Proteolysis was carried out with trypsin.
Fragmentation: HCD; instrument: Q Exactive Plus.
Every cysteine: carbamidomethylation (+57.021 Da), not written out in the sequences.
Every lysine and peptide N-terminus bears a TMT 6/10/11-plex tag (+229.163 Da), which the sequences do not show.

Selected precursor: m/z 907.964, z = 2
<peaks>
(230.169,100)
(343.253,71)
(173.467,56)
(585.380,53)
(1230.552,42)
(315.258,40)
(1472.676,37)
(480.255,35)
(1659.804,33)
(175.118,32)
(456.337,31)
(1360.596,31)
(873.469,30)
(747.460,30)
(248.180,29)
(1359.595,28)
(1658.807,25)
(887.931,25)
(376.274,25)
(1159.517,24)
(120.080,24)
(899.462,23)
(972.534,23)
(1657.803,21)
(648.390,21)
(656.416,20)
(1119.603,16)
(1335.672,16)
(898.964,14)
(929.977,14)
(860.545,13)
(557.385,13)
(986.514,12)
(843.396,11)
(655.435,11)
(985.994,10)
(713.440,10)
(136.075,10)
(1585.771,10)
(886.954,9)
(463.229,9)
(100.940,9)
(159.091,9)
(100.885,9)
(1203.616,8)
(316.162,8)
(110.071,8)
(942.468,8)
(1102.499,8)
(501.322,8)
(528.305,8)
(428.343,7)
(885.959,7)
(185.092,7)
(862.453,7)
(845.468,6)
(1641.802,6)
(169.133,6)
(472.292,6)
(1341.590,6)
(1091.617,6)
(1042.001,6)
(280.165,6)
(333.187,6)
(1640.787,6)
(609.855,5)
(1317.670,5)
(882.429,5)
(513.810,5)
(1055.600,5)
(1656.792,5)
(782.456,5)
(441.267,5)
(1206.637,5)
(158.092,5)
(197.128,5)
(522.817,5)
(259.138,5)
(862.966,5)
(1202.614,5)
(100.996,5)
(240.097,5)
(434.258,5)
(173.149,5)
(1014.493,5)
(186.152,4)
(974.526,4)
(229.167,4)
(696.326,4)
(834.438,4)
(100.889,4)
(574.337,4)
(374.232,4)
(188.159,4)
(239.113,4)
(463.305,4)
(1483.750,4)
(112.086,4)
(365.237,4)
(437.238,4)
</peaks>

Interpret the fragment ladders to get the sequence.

The precursor sits at m/z 907.964 with charge 2+, so the neutral mass is 1813.913 Da.

The y-ion series, read from the C-terminus, with a start of 19.018 (water plus a proton):
y1 175.118: +156.100 = R
y3 333.187: +158.069 = a gap that may be A + S, or G + T (this step gives no order)
y4 480.255: +147.068 = F
y6 696.326: +216.071 = a gap that may be D + T, or E + S (this step gives no order)
y7 843.396: +147.070 = F
y8 942.468: +99.072 = V
y9 1102.499: +160.031 = C(+57.02)
y10 1159.517: +57.018 = G
y11 1230.552: +71.035 = A
y12 1359.595: +129.043 = E
y13 1472.676: +113.081 = L/I
Difference between MH+ and the last y ion: 342.24 = L/I with the terminal +229.16

Take a proton (1.007) as the start and read the b series from the N-terminus:
b1 343.253: +342.246 = L/I with the terminal +229.16
b2 456.337: +113.084 = L/I
b3 585.380: +129.043 = E
b4 656.416: +71.036 = A
b5 713.440: +57.024 = G
b6 873.469: +160.029 = C(+57.02)
b7 972.534: +99.065 = V
b8 1119.603: +147.069 = F
b9 1206.637: +87.034 = S
b10 1335.672: +129.035 = E

Sequence with mass gaps: LLEAGCVFSEF<158.069>R. L stands for leucine or isoleucine, which have the same mass.

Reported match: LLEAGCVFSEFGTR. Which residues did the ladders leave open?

- GT: calculated 158.069, observed 158.069
Total: 1813.924 Da calculated, 1813.913 Da from the precursor.

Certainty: secure
Matched peaks: 230.169 -> whole tag, 343.253 -> b1, 585.380 -> b3, 1230.552 -> y11, 315.258 -> a1, 1472.676 -> y13, 480.255 -> y4, 175.118 -> y1, 456.337 -> b2, 1360.596 -> y12 M+1, 873.469 -> b6, 1359.595 -> y12, 1159.517 -> y10, 120.080 -> immonium F, 899.462 -> precursor-H2O++ M+1, 972.534 -> b7, 656.416 -> b4, 1119.603 -> b8, 1335.672 -> b10, 898.964 -> precursor-H2O++, 557.385 -> a3, 843.396 -> y7, 713.440 -> b5, 463.229 -> y4-NH3, 316.162 -> y3-NH3, 942.468 -> y8, 1102.499 -> y9, 428.343 -> a2, 845.468 -> a6, 1341.590 -> y12-H2O, 333.187 -> y3, 1317.670 -> b10-H2O, 1206.637 -> b9, 158.092 -> y1-NH3, 259.138 -> y2-NH3, 696.326 -> y6, 112.086 -> immonium R-NH3